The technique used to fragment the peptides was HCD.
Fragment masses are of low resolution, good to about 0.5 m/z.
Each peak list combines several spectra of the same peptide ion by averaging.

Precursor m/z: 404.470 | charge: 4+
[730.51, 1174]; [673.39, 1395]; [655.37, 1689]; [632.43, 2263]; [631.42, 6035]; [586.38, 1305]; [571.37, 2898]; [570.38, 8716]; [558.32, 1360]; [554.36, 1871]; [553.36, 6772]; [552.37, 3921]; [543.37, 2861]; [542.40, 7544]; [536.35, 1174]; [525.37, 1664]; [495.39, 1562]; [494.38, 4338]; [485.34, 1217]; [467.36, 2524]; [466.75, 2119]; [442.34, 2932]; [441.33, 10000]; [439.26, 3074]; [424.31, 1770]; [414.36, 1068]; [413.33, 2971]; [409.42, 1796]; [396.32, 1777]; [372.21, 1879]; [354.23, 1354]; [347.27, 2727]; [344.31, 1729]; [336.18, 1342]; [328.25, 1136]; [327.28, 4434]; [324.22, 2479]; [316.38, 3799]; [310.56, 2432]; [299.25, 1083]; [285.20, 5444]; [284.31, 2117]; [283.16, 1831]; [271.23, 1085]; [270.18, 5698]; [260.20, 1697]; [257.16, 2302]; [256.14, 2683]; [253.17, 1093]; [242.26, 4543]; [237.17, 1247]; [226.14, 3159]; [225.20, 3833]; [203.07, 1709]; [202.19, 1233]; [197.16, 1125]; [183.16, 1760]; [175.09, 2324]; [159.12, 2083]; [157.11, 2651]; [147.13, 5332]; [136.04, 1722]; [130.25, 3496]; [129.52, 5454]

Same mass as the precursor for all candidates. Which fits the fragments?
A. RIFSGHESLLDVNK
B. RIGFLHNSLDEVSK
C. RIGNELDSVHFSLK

C. Matched fragment ions of the b and y series: 6 for A, 9 for B and 17 for C.

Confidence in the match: 99%
Labelled peaks: {"y1": 147.13, "a2 or y2-H2O": 242.26, "y2": 260.20, "b2": 270.18, "a3": 299.25, "y5 2+": 316.38, "b3": 327.28, "y3": 347.27, "y7 2+": 409.42, "a4": 413.33, "b4": 441.33, "b4 M+1": 442.34, "y8 2+": 466.75, "y4": 494.38, "y4 M+1": 495.39, "b5-H2O or b10-H2O 2+": 552.37, "b5": 570.38, "b5 M+1": 571.37, "y5": 631.42, "y5 M+1": 632.43, "y12 2+": 673.39, "y6": 730.51}